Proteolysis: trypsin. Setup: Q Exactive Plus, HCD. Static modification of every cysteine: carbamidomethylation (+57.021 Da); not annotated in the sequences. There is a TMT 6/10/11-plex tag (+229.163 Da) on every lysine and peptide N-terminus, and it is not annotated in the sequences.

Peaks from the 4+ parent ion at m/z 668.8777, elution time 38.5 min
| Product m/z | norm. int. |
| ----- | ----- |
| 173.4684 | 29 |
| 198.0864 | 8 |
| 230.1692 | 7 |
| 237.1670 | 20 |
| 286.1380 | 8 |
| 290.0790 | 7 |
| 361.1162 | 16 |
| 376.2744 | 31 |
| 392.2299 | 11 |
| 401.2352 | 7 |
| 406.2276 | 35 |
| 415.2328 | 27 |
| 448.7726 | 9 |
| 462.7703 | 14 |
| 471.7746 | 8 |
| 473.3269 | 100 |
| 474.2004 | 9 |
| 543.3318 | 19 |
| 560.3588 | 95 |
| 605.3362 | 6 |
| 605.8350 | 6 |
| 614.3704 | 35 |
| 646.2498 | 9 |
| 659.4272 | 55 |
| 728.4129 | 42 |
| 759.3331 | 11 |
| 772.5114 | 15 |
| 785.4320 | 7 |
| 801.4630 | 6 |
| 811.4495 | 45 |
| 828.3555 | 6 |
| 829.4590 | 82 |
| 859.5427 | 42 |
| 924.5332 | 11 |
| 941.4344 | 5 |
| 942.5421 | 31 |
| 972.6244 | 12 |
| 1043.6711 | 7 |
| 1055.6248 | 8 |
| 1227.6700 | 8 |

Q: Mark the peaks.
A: 376.2744: y1, 473.3269: y2, 237.1670: y2^2, 560.3588: y3, 659.4272: y4, 772.5114: y5, 859.5427: y6, 972.6244: y7, 1043.6711: y8, 543.3318: b3, 614.3704: b4, 728.4129: b5, 829.4590: b6, 942.5421: b7, 1055.6248: b8, 1227.6700: b10, 811.4495: b6-H2O, 924.5332: b7-H2O, 801.4630: a6, 286.1380: LGD internal, 290.0790: CE internal, 361.1162: CEA internal, 474.2004: LCEA internal, 230.1692: cleaved tag

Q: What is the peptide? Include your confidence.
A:
1) IEAANTILGDLCEAISLVSPK (confidence 99%)